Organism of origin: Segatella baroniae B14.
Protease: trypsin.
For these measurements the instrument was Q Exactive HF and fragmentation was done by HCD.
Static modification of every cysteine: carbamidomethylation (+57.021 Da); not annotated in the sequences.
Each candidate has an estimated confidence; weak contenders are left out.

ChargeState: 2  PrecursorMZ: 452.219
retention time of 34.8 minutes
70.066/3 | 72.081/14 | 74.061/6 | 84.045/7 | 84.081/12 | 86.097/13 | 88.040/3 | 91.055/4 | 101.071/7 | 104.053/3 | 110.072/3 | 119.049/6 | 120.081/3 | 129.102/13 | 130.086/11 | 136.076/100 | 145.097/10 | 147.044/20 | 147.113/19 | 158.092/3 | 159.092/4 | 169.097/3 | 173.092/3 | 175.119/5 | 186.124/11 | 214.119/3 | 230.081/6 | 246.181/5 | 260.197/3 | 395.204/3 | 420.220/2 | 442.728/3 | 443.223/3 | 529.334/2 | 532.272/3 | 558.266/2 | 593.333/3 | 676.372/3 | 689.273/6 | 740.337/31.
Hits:
1. YM(+15.99)M(+15.99)SLVK, high, 99%
Modifications: oxidation on M2 and oxidation on M3 | Monoisotopic mass: 902.4242 Da | Matched intensity: 55% | Cleavages seen: 3 of 6 | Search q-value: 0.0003 | Protein match: DUF4252 domain-containing protein (PBR_0049, D8DXL6) | Organism: Segatella baroniae | Precursor neutral mass: 902.423 Da
Annotated peaks: 136.076 imm. Y; 147.113 y(1)+; 72.081 imm. V; 129.102 y(1)-H2O+; 86.097 imm. L/I; 84.081 imm. K-NH3; 130.086 y(1)-NH3+; 246.181 y(2)+; 676.372 y(6)-CH4SO+; 593.333 y(5)+; 104.053 imm. M; 420.220 parent-CH4SO++; 529.334 y(5)-CH4SO+